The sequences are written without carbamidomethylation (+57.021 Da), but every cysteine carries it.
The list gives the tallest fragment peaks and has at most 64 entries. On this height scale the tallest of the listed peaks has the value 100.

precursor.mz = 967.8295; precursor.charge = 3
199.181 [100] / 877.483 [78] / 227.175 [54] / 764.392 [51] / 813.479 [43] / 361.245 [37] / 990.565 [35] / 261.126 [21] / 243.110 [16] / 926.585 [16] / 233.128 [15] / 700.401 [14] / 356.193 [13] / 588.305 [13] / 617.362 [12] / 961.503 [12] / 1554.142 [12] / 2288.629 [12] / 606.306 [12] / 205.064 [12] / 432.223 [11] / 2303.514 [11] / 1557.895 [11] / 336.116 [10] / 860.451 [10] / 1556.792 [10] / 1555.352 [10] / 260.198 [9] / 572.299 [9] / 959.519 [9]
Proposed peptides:
- LLYDTLQNILM[+15.9949]GYDNQIIM[+15.9949]QQTLK	90%
Mods: oxidation on M11 and oxidation on M19; Molecular formula: C128H209N31O41S2; Cleavages seen: 9 of 23; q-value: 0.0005; From protein: Biotin carboxylase (SMACR_09567, A0A8S8ZG96); Location: 796-819; Precursor neutral mass: 2900.467 Da
Peak labels: 199.181 [a2+], 205.064 [internal M[+15.9949]G], 227.175 [b2+], 243.110 [internal QN], 260.198 [y2+], 261.126 [internal LM[+15.9949]], 356.193 [internal LQN], 361.245 [y3+], 588.305 [b5-H2O+], 606.306 [b5+], 617.362 [y5+], 700.401 [y6-CH4SO+], 764.392 [y6+], 813.479 [y7-CH4SO+], 860.451 [y7-NH3+], 877.483 [y7+], 961.503 [b8+], 990.565 [y8+]

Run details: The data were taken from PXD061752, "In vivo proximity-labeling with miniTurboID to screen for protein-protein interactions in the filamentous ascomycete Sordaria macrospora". Source organism: Sordaria macrospora. Mycelium grown 3 days in BMM, biotin pulse; lysis, Strep-Tactin affinity capture of biotinylated proteins, SDS-PAGE, in-gel trypsin digestion, C18 StageTips; nanoLC C18 on Q Exactive HF, data-dependent top10 HCD; MaxQuant LFQ. Conditions of this sample: material: mycelium, biotin affinity-enriched proteins; medium: Biomalt maize medium. Cleaved with trypsin. Which instrument? Q Exactive HF. Peaks come from MaxQuant's processed lists, in which most multiply charged fragments are given as 1+.